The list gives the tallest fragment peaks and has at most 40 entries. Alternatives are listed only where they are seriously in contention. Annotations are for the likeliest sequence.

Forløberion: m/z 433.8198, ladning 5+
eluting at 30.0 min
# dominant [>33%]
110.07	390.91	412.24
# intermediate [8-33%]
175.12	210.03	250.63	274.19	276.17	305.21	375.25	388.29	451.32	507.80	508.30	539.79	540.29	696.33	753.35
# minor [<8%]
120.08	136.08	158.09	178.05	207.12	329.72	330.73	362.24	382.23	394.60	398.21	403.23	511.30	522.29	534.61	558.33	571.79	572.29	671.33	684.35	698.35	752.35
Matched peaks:
* 175.12 = y1 +R
* 276.17 = y2 +T
* 207.12 = y3(2+) +H
* 250.63 = y4(2+) +S
* 398.21 = b4
* 511.30 = b5 +L
* 671.33 = b6 +C(+57.02)
* 158.09 = y1-NH3
* 110.07 = Imm-H
* 136.08 = Imm-Y
* 305.21 = intact tag
Best candidate: SRPGLC(+57.02)HM(+15.99)YK(+304.21)DSHTR
Confidence: 98%
Other possibilities: none in contention
Formula: C84[13C]7H146N28[15N]2O27S2 | Theoretical neutral mass: 2164.0591 Da | Explained intensity: 22% | Protein: Isoform 4 of Myelin basic protein (Mbp, P04370-4) | Residues the ladder does not order: S1-G4, H7-D11

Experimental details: The study covers Acyrthosiphon pisum and Mus musculus. Sample details: material: tissue membrane protein fraction (pooled TMT mix of six tissues); tmt channels: kidney, heart, brain, liver, brown adipose tissue, white adipose tissue (2 replicates each), tissue mixture; extract: SDC-ACE enriched de-palmitoylated peptides; method: TMTpro labelling, high pH RP fractionation, Orbitrap Exploris 480, HCD; fraction: high pH fraction 04. Cleaved with trypsin. The data were collected using HCD fragmentation.